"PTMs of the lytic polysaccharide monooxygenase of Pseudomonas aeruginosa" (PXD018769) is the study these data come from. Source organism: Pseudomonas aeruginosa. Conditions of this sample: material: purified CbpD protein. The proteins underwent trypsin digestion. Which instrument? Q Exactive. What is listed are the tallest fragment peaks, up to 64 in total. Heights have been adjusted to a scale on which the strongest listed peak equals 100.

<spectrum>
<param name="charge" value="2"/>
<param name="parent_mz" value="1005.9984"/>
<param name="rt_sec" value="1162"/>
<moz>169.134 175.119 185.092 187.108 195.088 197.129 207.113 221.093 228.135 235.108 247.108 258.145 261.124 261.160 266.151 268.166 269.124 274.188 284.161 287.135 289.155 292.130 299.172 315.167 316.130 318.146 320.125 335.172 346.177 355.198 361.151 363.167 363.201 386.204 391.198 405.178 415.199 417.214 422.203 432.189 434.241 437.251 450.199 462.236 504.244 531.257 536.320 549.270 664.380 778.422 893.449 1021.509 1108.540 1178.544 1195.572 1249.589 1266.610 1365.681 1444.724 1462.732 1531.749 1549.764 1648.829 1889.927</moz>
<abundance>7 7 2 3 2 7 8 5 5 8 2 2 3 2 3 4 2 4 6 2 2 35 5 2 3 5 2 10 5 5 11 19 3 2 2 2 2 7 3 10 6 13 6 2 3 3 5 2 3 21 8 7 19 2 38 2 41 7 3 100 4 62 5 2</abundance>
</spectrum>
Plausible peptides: {"AYGAVSPVASSQDNQVYVR": "99%"}
Elemental formula: C87H135N25O30
Monoisotopic mass: 2009.9807 Da
Precursor mass error: +0.8 ppm
Explained intensity: 86%
Backbone bonds with an ion: 17 of 18
Precursor neutral mass: 2009.982 Da
Order not shown by the fragments: A1-Y2
Fragment assignments:
internal-PV-CO	169.134
y1	175.119
internal-SP	185.092
internal-VS	187.108
internal-PV	197.129
a2	207.113
internal-YG	221.093
internal-QV	228.135
b2	235.108
internal-AVS	258.145
internal-VSP-H2O	266.151
internal-PVA	268.166
y2	274.188
internal-VSP	284.161
b3	292.130
internal-GAVS	315.167
a4	335.172
internal-AVSP	355.198
b4	363.167
internal-QVY	391.198
a5	434.241
y3	437.251
b5	462.236
b6-H2O	531.257
y4	536.320
b6	549.270
y5	664.380
y6	778.422
y7	893.449
y8	1021.509
y9	1108.540
y10-NH3	1178.544
y10	1195.572
y11-NH3	1249.589
y11	1266.610
y12	1365.681
y13-H2O	1444.724
y13	1462.732
y14-H2O	1531.749
y14	1549.764
y15	1648.829